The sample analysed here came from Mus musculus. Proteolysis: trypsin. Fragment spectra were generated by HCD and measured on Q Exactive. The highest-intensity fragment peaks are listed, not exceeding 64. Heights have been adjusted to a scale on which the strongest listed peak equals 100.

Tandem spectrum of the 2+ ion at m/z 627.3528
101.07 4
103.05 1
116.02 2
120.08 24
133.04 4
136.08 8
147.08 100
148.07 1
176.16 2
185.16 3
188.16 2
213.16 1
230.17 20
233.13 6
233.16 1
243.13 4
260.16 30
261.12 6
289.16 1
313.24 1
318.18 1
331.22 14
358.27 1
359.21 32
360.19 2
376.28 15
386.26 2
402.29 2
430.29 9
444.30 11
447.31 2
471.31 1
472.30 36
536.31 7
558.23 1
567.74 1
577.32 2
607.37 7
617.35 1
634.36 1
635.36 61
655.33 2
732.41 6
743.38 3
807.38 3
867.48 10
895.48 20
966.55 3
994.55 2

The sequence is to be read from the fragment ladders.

The precursor ion at m/z 627.3528 carries charge 2+, so its neutral mass is 1252.691 Da.

b series read N-terminus first; origin at a proton (1.007):
b1 359.21: +358.20 = E with the terminal +229.16
b2 472.30: +113.09 = L/I
b3 635.36: +163.06 = Y
b4 732.41: +97.05 = P
b5 895.48: +163.07 = Y
b6 994.55: +99.07 = V
Going from the last b ion to the whole peptide (MH+ minus water): 241.14 = a gap that fits L/I + Q (order open)

That gives [TMT6plex]-ELYPYV(241.14 Da); these steps do not settle the rest. Mass does not tell L from I, so L stands for either.

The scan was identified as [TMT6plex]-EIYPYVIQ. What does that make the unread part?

241.14 = IQ (calculated 241.143)
The whole peptide comes to 1252.691 Da, against 1252.691 measured.

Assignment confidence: 0.99
Fragment annotation: 147.08 -> y1; 635.36 -> b3; 472.30 -> b2; 359.21 -> b1; 260.16 -> y2; 230.17 -> cleaved tag; 895.48 -> b5; 331.22 -> a1; 444.30 -> a2; 867.48 -> a5; 136.08 -> Imm-Y; 607.37 -> a3; 732.41 -> b4; 261.12 -> internal YP; 233.13 -> internal YP-CO; 243.13 -> y2-NH3; 101.07 -> Imm-Q; 966.55 -> a6; 185.16 -> internal VI-CO; 994.55 -> b6; 360.19 -> internal PYV; 213.16 -> internal VI; 617.35 -> b3-H2O